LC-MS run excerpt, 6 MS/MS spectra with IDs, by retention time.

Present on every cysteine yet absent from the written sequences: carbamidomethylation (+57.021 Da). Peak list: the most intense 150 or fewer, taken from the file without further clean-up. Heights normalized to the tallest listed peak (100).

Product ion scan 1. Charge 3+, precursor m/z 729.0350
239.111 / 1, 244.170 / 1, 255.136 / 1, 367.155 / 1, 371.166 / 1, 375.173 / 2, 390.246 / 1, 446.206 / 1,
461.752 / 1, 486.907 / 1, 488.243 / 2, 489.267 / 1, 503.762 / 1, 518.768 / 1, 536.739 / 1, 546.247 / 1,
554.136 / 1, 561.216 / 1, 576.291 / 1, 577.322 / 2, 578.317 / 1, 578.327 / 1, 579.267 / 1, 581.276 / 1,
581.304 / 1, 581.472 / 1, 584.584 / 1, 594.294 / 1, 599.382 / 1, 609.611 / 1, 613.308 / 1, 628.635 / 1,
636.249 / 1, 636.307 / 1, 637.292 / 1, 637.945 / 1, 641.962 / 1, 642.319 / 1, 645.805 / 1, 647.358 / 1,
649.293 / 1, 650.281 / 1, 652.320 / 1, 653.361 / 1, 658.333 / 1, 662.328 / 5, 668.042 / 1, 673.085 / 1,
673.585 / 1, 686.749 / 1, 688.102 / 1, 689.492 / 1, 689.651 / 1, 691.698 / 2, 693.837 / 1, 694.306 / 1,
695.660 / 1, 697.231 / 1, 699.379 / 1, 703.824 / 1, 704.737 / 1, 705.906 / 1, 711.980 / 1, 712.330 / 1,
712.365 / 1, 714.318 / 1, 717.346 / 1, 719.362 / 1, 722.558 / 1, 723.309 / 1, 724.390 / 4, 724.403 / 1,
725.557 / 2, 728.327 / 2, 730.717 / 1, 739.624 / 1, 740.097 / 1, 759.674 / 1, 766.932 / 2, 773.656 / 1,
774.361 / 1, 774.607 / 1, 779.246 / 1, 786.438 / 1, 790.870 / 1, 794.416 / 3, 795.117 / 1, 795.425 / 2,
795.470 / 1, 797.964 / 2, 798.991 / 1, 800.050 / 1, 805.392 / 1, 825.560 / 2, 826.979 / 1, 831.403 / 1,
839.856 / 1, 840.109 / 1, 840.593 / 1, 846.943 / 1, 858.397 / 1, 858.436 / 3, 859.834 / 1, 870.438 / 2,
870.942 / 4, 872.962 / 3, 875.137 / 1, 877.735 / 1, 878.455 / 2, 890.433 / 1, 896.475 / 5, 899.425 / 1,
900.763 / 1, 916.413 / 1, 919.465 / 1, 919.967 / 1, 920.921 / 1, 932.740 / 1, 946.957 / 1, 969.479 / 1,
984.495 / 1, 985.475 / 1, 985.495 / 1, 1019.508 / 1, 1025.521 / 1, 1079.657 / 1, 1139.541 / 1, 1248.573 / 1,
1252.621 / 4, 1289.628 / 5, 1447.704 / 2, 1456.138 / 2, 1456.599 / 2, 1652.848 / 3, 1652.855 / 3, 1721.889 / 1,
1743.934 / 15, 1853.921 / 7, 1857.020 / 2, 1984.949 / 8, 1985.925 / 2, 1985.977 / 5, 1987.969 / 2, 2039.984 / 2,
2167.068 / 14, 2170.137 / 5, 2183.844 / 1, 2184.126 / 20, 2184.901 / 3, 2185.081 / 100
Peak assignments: 2185.081: prec | 1984.949: y18 | 1853.921: y17 | 896.475: y8 | 1289.628: b12 | 662.328: y18³⁺ | 724.390: y6 | 870.942: y16²⁺ M+1 | 1652.848: y15 | 878.455: y8-H2O | 870.438: y16²⁺ | 577.322: y5 | 1721.889: y16-H2O | 503.762: y9-H2O²⁺ | 946.957: b18-NH3²⁺ | 578.327: y5 M+1 | 636.307: b12-H2O²⁺ | 446.206: b4 | 581.276: b11²⁺
Best candidate: SLMNSGKDKEAQTAFTSLEK
Conf.: probable
Could also be: -
Modified residues: none; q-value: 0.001; Protein: Outer membrane protein assembly factor BamD (bamD, A0A3M7TGE9); Observed mass: 2184.083 Da

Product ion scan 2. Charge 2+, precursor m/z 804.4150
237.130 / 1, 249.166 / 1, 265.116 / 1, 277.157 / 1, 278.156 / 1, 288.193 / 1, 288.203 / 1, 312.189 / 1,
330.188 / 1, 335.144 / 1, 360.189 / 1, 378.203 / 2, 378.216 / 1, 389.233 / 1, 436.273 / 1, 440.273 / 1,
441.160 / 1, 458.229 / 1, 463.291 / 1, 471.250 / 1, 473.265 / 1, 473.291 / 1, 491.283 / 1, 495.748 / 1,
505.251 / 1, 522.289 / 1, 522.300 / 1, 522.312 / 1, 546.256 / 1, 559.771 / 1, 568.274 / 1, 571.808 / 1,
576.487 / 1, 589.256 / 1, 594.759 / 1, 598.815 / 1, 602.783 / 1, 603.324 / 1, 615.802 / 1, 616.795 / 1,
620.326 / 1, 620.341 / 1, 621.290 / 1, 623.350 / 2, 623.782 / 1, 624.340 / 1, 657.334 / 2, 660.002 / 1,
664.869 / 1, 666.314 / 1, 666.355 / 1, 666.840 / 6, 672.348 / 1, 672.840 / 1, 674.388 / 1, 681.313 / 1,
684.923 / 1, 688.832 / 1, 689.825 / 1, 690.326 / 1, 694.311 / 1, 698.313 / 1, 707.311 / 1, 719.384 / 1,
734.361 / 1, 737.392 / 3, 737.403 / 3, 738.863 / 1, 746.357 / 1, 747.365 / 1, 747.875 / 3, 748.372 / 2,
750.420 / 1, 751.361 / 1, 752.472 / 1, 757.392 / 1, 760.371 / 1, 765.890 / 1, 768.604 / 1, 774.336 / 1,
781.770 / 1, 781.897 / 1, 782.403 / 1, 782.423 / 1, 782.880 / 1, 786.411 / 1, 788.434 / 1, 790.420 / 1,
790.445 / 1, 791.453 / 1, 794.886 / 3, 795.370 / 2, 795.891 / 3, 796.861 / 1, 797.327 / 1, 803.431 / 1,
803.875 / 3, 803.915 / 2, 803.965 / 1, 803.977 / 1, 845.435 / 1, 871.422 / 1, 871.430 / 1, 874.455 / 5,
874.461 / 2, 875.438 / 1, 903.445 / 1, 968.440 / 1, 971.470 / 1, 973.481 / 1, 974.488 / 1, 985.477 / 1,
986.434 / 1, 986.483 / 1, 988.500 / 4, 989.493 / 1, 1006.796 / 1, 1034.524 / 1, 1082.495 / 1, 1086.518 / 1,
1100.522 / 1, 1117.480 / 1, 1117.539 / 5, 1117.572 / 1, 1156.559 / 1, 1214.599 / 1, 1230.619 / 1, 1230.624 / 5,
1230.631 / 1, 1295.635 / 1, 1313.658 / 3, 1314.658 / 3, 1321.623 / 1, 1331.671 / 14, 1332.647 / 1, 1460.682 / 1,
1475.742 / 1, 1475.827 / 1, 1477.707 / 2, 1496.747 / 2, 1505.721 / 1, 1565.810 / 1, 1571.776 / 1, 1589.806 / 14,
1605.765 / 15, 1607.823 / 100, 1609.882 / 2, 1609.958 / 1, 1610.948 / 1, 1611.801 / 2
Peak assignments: 1607.823: prec | 1331.671: y11 | 1230.624: y10 | 1117.539: y9 | 874.455: y7 | 988.500: y8 | 1314.658: y11-H2O M+1 | 747.875: y12²⁺ | 1313.658: y11-H2O | 737.392: y6 | 1477.707: y12-NH3 | 748.372: y12²⁺ M+1 | 623.350: y5 | 378.203: b3 | 657.334: y11-H2O²⁺ | 360.189: b3-H2O | 738.863: y12-H2O²⁺ | 277.157: b2 | 522.300: y4 | 719.384: y6-H2O | 288.203: y2 | 871.430: b7 | 968.440: b8-NH3 | 985.477: b8 | 491.283: b4 | 971.470: y8-NH3 | 986.483: b8 M+1 | 1100.522: y9-NH3 | 1086.518: b9 | 620.326: b5 | 463.291: a4
Best candidate: IYTIENHNTSFIR
Conf.: confident
Could also be: -
Modified residues: none; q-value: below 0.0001; Protein: Sugar epimerase (D1632_06610, A0A3M7LBE6); Observed mass: 1606.815 Da

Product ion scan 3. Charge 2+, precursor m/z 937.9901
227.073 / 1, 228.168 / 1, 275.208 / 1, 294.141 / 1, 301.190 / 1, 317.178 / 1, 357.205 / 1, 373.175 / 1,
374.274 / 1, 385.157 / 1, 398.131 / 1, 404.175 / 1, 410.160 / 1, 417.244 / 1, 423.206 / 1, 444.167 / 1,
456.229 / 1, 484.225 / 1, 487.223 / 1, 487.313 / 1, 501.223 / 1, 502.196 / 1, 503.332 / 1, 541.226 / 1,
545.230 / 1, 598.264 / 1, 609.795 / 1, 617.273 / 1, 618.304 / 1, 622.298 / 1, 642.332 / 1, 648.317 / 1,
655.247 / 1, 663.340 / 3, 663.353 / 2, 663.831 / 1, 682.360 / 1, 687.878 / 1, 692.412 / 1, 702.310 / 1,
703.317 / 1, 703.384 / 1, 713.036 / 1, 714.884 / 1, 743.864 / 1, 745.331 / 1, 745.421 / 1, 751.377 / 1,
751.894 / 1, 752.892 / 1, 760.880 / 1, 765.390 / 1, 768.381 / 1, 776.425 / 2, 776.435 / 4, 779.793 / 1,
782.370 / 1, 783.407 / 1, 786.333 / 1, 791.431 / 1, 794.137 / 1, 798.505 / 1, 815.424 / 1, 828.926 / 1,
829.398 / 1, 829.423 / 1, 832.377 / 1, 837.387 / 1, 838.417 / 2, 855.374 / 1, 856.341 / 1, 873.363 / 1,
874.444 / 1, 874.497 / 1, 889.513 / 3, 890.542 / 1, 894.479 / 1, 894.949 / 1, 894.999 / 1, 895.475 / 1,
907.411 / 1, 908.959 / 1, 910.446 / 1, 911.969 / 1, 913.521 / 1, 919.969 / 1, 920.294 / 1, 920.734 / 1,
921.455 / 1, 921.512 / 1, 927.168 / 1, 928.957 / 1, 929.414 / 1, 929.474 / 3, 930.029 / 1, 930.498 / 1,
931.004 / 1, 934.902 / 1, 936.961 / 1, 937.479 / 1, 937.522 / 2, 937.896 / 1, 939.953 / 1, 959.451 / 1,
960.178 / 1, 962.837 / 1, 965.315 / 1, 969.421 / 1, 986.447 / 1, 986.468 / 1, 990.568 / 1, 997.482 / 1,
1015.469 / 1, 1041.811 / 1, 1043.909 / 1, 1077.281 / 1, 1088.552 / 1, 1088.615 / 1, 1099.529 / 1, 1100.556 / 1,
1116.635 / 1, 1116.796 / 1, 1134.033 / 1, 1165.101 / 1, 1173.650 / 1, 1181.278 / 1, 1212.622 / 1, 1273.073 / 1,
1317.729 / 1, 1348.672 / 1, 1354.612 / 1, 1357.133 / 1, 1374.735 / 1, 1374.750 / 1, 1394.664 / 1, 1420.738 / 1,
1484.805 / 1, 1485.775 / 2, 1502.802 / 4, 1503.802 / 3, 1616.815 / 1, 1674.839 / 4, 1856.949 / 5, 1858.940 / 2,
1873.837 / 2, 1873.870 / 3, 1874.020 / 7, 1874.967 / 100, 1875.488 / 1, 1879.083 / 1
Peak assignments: 1874.967: prec | 1674.839: y16 | 1502.802: y14 | 776.435: y6 | 1503.802: y14 M+1 | 929.474: prec-NH3²⁺ | 889.513: y7 | 1485.775: y14-NH3 | 663.353: y5 | 1374.750: y13 | 374.274: y3 | 1484.805: y14-H2O | 501.223: b5 | 1317.729: y12 | 829.423: y16-NH3²⁺ | 1212.622: b13 | 687.878: y13²⁺ | 373.175: b4 | 275.208: y2 | 969.421: b11-NH3 | 1099.529: b12 | 873.363: b10 | 541.226: b6-NH3 | 702.310: b8 | 894.479: y17²⁺ | 986.447: b11 | 1116.635: y9 | 855.374: b10-H2O | 751.894: y14²⁺ | 856.341: b10-NH3 | 703.317: b8 M+1 | 828.926: y16-H2O²⁺ | 1173.650: y10
Best candidate: SLGDQGGSGNLIICEVKK
Conf.: probable
Could also be: -
Modified residues: only the fixed ones; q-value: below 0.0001; Observed mass: 1873.966 Da

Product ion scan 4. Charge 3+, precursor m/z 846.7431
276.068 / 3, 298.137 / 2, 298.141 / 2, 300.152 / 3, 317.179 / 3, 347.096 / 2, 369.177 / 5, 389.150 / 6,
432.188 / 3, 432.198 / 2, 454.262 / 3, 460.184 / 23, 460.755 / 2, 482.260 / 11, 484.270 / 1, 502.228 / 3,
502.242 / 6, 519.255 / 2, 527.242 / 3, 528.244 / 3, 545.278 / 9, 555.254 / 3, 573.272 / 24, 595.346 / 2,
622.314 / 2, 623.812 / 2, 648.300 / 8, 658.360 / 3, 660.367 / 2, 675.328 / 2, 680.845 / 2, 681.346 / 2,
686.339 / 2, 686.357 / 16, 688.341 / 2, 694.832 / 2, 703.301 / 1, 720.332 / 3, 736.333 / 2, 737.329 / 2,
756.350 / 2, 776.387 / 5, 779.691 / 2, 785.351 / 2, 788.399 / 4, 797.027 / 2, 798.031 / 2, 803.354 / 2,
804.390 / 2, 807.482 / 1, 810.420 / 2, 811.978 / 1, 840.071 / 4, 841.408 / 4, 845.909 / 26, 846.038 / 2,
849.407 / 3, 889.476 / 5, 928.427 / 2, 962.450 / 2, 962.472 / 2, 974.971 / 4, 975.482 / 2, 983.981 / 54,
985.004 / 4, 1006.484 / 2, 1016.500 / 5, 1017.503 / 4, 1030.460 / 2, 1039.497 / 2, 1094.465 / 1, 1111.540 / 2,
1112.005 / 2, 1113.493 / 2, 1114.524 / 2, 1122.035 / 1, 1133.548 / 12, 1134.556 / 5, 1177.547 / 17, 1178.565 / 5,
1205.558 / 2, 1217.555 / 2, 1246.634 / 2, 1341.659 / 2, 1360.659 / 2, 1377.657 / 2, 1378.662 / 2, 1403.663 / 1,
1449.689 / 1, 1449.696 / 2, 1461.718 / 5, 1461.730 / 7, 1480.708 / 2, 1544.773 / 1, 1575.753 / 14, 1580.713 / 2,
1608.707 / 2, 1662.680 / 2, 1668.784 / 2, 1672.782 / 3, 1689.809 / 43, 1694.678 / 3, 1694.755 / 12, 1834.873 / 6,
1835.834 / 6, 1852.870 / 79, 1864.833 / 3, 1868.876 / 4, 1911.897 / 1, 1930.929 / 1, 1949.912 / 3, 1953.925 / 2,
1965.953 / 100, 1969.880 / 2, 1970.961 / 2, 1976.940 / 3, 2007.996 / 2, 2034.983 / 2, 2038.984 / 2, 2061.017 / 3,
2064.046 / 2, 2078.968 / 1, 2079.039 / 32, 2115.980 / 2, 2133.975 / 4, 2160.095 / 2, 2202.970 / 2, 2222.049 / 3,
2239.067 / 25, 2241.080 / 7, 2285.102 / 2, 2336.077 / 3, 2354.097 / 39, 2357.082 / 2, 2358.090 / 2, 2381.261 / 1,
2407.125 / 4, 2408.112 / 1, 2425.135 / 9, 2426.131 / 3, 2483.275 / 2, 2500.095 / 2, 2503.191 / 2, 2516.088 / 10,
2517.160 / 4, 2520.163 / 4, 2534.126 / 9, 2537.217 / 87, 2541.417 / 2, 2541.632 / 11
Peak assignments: 1965.953: y16 | 1852.870: y15 | 1689.809: y14 | 2354.097: y19 | 2079.039: y17 | 2239.067: y18 | 573.272: b5 | 460.184: b4 | 1177.547: y19²⁺ | 686.357: b6 | 1575.753: y13 | 1133.548: y9 | 2425.135: y20 | 545.278: a5 | 648.300: y5 | 1834.873: y15-H2O | 1835.834: y15-NH3 | 389.150: internal DCI | 1134.556: y9 M+1 | 889.476: y7 | 1178.565: b10 | 776.387: y6 | 1461.718: y12 | 788.399: y13²⁺ | 2407.125: y20-H2O | 974.971: y16-NH3²⁺ | 849.407: b7 | 300.152: b3 | 2222.049: y18-NH3 | 658.360: a6 | 502.228: y4-NH3 | 555.254: b5-H2O | 2336.077: y19-H2O | 1672.782: y14-NH3 | 2426.131: y20 M+1 | 276.068: internal DC | 2061.017: y17-H2O | 1246.634: y10 | 519.255: y4 | 2115.980: b18-H2O | 1111.540: y18-NH3²⁺ | 681.346: y11²⁺ M+1 | 1360.659: y11 | 623.812: y10²⁺ | 680.845: y11²⁺ | 2408.112: y20-H2O M+1
Best candidate: LADCIIYNNTNIEDLKENTER
Conf.: confident
Could also be: -
Modified residues: only the fixed ones; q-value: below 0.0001; Protein: Dephospho-CoA kinase (coaE, A0A3M7L5T2); Observed mass: 2537.207 Da

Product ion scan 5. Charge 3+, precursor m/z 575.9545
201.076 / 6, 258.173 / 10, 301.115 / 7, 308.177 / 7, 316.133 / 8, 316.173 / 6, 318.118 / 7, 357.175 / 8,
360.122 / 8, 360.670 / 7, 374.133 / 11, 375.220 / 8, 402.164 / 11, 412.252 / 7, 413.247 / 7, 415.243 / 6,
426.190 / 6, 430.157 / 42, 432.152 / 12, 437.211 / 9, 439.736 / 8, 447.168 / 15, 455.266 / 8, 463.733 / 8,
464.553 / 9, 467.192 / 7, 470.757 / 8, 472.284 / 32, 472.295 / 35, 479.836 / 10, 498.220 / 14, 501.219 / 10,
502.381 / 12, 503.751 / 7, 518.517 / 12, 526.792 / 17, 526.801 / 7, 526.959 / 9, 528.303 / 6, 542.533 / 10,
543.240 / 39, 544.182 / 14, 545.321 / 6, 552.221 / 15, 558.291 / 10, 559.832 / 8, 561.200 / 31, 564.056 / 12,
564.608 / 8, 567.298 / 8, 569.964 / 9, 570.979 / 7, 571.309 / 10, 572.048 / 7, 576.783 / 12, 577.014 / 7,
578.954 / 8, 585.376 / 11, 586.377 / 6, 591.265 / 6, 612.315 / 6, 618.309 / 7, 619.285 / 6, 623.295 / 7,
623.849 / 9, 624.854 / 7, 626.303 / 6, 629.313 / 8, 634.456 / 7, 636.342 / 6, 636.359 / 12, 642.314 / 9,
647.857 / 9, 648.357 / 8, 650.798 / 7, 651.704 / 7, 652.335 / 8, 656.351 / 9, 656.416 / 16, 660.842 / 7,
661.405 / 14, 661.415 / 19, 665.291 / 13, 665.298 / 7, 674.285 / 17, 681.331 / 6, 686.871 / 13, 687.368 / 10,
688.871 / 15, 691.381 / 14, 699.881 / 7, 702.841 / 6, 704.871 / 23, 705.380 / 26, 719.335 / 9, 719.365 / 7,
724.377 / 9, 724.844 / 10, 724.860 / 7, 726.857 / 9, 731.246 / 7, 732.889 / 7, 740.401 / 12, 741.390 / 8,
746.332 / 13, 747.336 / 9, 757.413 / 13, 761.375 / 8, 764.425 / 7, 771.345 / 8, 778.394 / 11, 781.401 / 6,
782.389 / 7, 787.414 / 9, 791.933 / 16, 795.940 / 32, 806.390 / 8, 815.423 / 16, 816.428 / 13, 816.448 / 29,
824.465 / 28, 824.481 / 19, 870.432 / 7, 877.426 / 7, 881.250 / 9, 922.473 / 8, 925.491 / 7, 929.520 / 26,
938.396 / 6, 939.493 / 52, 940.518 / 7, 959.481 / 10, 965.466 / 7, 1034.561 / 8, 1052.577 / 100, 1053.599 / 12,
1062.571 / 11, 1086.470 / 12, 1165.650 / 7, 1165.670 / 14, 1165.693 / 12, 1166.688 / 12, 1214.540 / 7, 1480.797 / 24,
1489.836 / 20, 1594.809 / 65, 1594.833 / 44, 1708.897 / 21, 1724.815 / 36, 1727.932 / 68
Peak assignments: 1052.577: y8 | 1594.809: y13 | 939.493: y7 | 430.157: internal DANE | 561.200: b5 | 824.465: y6 | 704.871: y11²⁺ | 526.792: y8²⁺ | 674.285: b6 | 661.405: y5 | 1165.670: y9 | 432.152: b4 | 740.401: y12²⁺ | 647.857: y10²⁺ | 1034.561: y8-H2O | 922.473: y7-NH3 | 357.175: internal NEI | 648.357: y10²⁺ M+1 | 301.115: internal DAN
Best candidate: MDANEILDYCLLKK
Conf.: confident
Could also be: -
Modified residues: only the fixed ones; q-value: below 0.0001; Protein: MmcQ/YjbR family DNA-binding protein (D1632_11620, A0A3M7L9Q9); Observed mass: 1724.842 Da

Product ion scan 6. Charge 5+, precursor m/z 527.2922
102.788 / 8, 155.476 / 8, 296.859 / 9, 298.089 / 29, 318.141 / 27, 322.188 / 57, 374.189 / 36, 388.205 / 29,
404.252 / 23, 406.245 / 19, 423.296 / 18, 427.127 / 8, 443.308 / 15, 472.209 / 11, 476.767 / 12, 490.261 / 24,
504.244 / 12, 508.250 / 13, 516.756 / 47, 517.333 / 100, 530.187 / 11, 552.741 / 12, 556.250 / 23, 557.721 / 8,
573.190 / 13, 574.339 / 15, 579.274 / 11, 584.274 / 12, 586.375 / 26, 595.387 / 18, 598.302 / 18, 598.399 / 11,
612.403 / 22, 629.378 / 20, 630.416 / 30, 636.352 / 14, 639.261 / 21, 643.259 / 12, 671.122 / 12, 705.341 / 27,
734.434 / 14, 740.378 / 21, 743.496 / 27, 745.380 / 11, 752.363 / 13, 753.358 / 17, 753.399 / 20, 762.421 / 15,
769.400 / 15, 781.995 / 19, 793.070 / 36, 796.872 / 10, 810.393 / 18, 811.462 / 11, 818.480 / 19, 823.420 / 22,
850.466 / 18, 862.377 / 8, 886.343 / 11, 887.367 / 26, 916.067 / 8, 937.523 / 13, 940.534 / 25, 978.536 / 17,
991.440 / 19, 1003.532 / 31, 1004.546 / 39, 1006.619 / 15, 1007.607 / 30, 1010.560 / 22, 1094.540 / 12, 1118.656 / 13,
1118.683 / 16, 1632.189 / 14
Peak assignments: 517.333: y4 | 1003.532: y16²⁺ | 630.416: y5 | 743.496: y6 | 404.252: y3 | 612.403: y5-H2O | 1118.683: y9 | 937.523: y15-H2O²⁺
Best candidate: AIISLENEEHQHILFDLIIKEK
Conf.: probable
Could also be: -
Modified residues: none; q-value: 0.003; Protein: ParB/RepB/Spo0J family partition protein (D1632_14630, A0A3M7L7T8); Observed mass: 2631.425 Da

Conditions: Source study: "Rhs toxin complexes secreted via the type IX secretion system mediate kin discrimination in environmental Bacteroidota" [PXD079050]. Sample source (organism): Chryseobacterium nematophagum. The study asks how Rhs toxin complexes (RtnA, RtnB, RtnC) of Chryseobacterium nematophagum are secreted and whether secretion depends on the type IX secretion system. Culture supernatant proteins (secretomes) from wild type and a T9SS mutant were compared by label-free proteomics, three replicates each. Sample conditions: material: culture supernatant (secreted proteins); time: overnight culture; extract: TCA precipitation. Digestion of the proteins employed trypsin. The data come from timsTOF HT.